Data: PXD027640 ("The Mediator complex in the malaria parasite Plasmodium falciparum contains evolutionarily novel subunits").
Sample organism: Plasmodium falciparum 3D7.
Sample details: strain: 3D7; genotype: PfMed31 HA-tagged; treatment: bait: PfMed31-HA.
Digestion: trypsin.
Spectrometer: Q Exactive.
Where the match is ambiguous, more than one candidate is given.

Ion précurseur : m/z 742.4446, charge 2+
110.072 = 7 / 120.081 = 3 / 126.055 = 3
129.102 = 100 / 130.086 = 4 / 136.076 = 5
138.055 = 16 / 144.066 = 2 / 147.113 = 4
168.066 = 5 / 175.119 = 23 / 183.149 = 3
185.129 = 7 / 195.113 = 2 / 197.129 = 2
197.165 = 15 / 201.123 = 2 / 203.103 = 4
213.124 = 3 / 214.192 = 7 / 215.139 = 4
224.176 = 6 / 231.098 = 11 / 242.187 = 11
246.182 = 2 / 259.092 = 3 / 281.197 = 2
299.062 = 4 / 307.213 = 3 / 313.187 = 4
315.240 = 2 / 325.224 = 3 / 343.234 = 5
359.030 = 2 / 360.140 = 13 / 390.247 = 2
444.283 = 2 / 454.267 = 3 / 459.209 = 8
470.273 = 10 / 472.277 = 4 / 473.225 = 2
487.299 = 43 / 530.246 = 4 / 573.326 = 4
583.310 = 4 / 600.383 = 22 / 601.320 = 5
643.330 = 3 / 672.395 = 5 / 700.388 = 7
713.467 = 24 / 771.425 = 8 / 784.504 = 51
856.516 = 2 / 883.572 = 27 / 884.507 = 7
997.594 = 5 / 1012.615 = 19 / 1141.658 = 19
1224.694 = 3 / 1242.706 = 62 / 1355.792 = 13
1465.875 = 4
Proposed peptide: KITEEVAIIPSKR - firm
Formula: C66H118N18O20 | Monoisotopic mass: 1482.8770 Da | Precursor mass error: -1.6 ppm | Share of listed intensity explained: 70% | From protein: 40S ribosomal protein S17, putative (PF3D7_1242700, Q8I502) | Precursor neutral mass: 1482.875 Da
Assignments:
110.072 = 7 = unknown / 120.081 = 3 = unknown / 126.055 = 3 = unknown
129.102 = 100 = unknown / 130.086 = 4 = unknown / 136.076 = 5 = unknown
138.055 = 16 = unknown / 144.066 = 2 = unknown / 147.113 = 4 = unknown
168.066 = 5 = unknown / 175.119 = 23 = y1 / 183.149 = 3 = unknown
185.129 = 7 = internal-AI / 195.113 = 2 = unknown / 197.129 = 2 = internal-IT-H2O
197.165 = 15 = unknown / 201.123 = 2 = unknown / 203.103 = 4 = internal-TE-CO
213.124 = 3 = unknown / 214.192 = 7 = a2 / 215.139 = 4 = internal-IT
224.176 = 6 = b2-H2O / 231.098 = 11 = internal-TE / 242.187 = 11 = b2
246.182 = 2 = unknown / 259.092 = 3 = internal-EE / 281.197 = 2 = unknown
299.062 = 4 = unknown / 307.213 = 3 = unknown / 313.187 = 4 = internal-PSK
315.240 = 2 = a3 / 325.224 = 3 = b3-H2O / 343.234 = 5 = b3
359.030 = 2 = unknown / 360.140 = 13 = internal-TEE / 390.247 = 2 = y3
444.283 = 2 = a4 / 454.267 = 3 = b4-H2O / 459.209 = 8 = internal-TEEV
470.273 = 10 = y4-NH3 / 472.277 = 4 = b4 / 473.225 = 2 = internal-ITEE
487.299 = 43 = y4 / 530.246 = 4 = unknown / 573.326 = 4 = a5
583.310 = 4 = b5-H2O / 600.383 = 22 = y5 / 601.320 = 5 = b5
643.330 = 3 = unknown / 672.395 = 5 = a6 / 700.388 = 7 = b6
713.467 = 24 = y6 / 771.425 = 8 = b7 / 784.504 = 51 = y7
856.516 = 2 = a8 / 883.572 = 27 = y8 / 884.507 = 7 = b8
997.594 = 5 = b9 / 1012.615 = 19 = y9 / 1141.658 = 19 = y10
1224.694 = 3 = y11-H2O / 1242.706 = 62 = y11 / 1355.792 = 13 = y12
1465.875 = 4 = unknown